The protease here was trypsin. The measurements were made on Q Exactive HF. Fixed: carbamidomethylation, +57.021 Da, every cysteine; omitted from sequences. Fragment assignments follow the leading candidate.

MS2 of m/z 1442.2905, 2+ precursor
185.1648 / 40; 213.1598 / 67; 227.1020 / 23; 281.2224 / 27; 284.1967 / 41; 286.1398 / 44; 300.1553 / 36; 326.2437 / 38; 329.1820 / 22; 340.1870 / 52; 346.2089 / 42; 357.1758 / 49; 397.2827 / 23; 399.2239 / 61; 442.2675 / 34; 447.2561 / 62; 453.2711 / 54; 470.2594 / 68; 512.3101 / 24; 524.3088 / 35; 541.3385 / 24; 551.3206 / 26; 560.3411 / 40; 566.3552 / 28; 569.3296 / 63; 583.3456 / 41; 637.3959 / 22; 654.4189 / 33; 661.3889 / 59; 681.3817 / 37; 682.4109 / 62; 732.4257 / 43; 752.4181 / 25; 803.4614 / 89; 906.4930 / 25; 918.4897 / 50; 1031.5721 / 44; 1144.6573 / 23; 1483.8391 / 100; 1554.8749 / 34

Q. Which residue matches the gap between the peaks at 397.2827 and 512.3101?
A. Gap 115.0274: aspartate (D), residue mass 115.0269.

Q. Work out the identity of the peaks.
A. y4 (346.2089); y5 +T (447.2561); y6 +L (560.3411); y7 +T (661.3889); y8 +A (732.4257); y9 +A (803.4614); y10 +D (918.4897); y11 +I (1031.5721); y12 +I (1144.6573); y15 +PEL (1483.8391); y16 +A (1554.8749); b2 +LV (213.1598); b3 +L (326.2437); b4 +A (397.2827); b5 +D (512.3101); b6 +G (569.3296); b7 +L (682.4109); y4-NH3 (329.1820); b6-H2O (551.3206); a2 (185.1648); a6 (541.3385); a7 (654.4189); int. PE (227.1020); int. VLA (284.1967); int. DGL (286.1398); int. LAD (300.1553); int. PEL (340.1870); int. LADG (357.1758); int. VLAD (399.2239); int. PELI (453.2711); int. PELII (566.3552); int. PELIID (681.3817)

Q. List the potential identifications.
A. LVLADGLIDASNFAPELIIDAATLTGAAK
Match probability: 99%